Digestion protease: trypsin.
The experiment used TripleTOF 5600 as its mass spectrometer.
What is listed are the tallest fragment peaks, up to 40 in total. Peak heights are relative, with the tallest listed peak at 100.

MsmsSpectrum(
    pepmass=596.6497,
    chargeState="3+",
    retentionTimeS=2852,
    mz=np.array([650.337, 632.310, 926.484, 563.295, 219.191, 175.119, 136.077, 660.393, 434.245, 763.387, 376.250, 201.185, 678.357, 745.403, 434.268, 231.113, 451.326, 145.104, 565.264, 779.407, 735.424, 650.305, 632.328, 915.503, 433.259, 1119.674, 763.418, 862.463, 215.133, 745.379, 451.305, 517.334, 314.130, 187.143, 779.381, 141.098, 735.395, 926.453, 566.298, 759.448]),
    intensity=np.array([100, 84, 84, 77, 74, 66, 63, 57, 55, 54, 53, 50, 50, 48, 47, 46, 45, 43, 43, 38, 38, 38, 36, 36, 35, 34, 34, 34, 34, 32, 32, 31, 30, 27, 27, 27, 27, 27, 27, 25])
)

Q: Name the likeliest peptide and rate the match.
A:
1. [iTRAQ8plex]-EESLVFTLQFDR | confident

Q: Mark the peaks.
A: 175.119 [y1], 565.264 [y4], 678.357 [y5], 779.407 [y6], 926.484 [y7], 563.295 [b2], 650.337 [b3], 763.418 [b4], 632.328 [b3-H2O], 745.403 [b4-H2O], 735.424 [a4]

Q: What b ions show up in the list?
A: b2, b3 and b4.

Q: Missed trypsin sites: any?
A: Zero missed sites.

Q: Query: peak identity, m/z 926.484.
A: Peak m/z 926.484 -> y7: the last 7 residues (FTLQFDR), charge 1+.